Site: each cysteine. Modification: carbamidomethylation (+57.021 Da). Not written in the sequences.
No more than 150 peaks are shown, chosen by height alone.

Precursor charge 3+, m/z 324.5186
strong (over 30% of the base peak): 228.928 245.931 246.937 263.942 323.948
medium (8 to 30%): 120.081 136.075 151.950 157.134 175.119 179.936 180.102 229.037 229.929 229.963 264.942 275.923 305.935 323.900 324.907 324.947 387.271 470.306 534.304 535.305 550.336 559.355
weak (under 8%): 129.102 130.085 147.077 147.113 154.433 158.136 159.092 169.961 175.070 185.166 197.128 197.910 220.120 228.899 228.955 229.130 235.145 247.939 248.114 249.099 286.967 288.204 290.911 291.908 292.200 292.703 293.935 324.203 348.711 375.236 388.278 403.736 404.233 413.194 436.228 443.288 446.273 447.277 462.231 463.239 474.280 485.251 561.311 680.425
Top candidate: FQHLASLR
Estimated probability: 90%
Molecular formula: C44H70N14O11
Mass error: -0.9 ppm
Matched intensity: 11%
Backbone bonds with an ion: 6 of 7
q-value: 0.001
Species: Homo sapiens
Residues the ladder does not order: F1-Q2
Peaks accounted for: immonium F at 120.081, y1 at 175.119, y5 at 559.355, y4 at 446.273, y2 at 288.204, y3 at 375.236, y7-H2O++ at 403.736, y4 isotope at 447.277, y6++ at 348.711, b3 at 413.194

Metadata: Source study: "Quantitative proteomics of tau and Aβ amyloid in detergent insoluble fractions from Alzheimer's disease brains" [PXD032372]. Source species: Homo sapiens. Conditions of this sample: material: frontal cortex; clinical group: Alzheimer's disease. Proteolysis: trypsin. Measured on Orbitrap Eclipse (HCD).